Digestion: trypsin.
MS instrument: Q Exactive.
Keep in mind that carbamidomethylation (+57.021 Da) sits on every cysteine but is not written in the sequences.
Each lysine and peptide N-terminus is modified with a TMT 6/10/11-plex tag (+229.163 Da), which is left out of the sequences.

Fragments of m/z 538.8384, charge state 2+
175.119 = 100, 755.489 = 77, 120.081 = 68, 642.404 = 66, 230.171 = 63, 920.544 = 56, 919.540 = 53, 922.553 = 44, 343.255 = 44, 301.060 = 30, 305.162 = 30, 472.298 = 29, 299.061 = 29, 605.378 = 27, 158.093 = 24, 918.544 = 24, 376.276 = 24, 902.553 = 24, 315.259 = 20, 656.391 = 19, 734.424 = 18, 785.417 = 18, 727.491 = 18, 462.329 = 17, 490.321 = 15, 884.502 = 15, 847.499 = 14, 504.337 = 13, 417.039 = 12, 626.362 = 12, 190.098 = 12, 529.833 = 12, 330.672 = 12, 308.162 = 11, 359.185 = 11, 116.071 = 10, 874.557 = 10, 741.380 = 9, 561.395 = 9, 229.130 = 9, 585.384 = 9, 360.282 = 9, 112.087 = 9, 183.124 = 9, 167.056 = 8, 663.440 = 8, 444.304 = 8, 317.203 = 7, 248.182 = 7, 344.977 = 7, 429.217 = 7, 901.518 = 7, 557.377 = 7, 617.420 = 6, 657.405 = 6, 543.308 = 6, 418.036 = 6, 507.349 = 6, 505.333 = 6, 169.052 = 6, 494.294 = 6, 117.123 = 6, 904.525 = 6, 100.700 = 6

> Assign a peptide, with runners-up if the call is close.
LELGLFR
Assignment confidence: very high

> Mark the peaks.
175.119 [y1], 605.378 [y5], 734.424 [y6], 343.255 [b1], 472.298 [b2], 585.384 [b3], 642.404 [b4], 755.489 [b5], 902.553 [b6], 158.093 [y1-NH3], 305.162 [y2-NH3], 315.259 [a1], 444.304 [a2], 727.491 [a5], 874.557 [a6], 529.833 [precursor-H2O(2+)], 112.087 [immonium R-NH3], 120.081 [immonium F], 230.171 [whole tag]
Another precursor seems to contribute: NQALVELLQK [z=3] - 376.276 [y1], 504.337 [y2], 543.308 [b3], 617.420 [y3], 656.391 [b4], 884.502 [b6]